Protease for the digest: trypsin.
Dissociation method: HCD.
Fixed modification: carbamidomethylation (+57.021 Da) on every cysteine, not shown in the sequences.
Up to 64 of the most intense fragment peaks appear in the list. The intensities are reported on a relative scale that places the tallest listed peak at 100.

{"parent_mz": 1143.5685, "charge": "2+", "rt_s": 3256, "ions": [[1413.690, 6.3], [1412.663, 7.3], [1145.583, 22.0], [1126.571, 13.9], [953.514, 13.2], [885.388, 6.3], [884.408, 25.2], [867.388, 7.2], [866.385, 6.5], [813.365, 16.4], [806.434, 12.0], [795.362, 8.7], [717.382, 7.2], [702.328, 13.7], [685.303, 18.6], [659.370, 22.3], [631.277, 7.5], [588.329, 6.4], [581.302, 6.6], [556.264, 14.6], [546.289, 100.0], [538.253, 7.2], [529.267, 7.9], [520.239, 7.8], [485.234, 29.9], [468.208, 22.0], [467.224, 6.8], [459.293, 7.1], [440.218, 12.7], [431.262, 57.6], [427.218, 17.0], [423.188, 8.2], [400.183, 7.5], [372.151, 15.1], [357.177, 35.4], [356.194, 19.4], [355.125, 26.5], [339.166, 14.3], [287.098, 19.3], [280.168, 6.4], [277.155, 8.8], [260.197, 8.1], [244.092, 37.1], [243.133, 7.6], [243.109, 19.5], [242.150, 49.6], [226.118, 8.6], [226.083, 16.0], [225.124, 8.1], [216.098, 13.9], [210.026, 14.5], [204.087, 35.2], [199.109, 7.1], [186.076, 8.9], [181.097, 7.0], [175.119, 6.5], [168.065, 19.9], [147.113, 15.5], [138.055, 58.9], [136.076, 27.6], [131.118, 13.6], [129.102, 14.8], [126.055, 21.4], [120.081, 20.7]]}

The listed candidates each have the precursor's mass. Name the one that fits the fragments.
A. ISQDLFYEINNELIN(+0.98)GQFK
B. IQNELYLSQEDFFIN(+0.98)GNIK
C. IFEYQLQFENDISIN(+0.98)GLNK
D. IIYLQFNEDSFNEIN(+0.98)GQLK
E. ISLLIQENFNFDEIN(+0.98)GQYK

Option B.

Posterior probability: 99%
Peak identities: 546.289 [y5], 431.262 [y4], 242.150 [b2], 244.092 [internal-NE], 357.177 [internal-NEL], 485.234 [b4], 136.076 [imm. Y], 659.370 [y6], 468.208 [b4-NH3], 120.081 [imm. F], 243.109 [internal-QN], 356.194 [b3], 287.098 [internal-N(+0.98)GN], 226.083 [internal-NE-H2O], 147.113 [y1], 372.151 [internal-QNE], 129.102 [y1-H2O], 339.166 [b3-NH3], 216.098 [internal-SQ], 953.514 [y8], 806.434 [y7], 277.155 [internal-LY], 225.124 [b2-NH3], 260.197 [y2], 529.267 [y5-NH3], 520.239 [internal-NELY], 243.133 [internal-EL], 400.183 [internal-IN(+0.98)GN], 1412.663 [y12], 467.224 [b4-H2O], 581.302 [b5-NH3]